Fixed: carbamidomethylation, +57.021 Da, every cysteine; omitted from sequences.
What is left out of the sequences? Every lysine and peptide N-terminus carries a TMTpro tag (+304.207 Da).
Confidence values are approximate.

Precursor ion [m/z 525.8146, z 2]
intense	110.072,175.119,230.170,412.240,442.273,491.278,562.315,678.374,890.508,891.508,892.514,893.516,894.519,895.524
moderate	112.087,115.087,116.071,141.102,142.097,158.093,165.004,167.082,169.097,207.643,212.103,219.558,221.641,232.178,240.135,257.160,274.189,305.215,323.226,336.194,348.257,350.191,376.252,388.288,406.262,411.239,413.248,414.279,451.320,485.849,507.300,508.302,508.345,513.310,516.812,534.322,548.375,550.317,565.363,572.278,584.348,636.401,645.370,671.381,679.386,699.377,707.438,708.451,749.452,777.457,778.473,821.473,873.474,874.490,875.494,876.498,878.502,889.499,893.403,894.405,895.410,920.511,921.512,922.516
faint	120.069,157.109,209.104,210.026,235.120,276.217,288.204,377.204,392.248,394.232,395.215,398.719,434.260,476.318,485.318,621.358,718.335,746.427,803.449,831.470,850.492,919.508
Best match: TGSAGVVR (0.90)
Modified residues: only the fixed ones | Precursor mass error: -0.7 ppm | Matched intensity: 17% | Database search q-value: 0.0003 | Precursor neutral mass: 1049.615 Da | Order taken from the database: G2-S3
Peaks accounted for: 112.087 imm(R-NH3) | 157.109 y1-H2O | 158.093 y1-NH3 | 175.119 y1 | 257.160 y2-NH3 | 274.189 y2 | 305.215 tag ion | 406.262 b1 | 413.248 y4-NH3 | 516.812 precursor-H2O^2+ | 550.317 b3 | 621.358 b4 | 645.370 y7 | 678.374 b5 | 749.452 a6 | 777.457 b6

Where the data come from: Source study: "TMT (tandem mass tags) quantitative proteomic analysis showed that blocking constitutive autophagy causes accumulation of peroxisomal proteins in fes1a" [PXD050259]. The origin of the sample is Arabidopsis thaliana. Conditions of this sample: material: seedlings; medium: MS solid medium. Digestion was done with trypsin. Instrument: Q Exactive HF (fragmentation by HCD).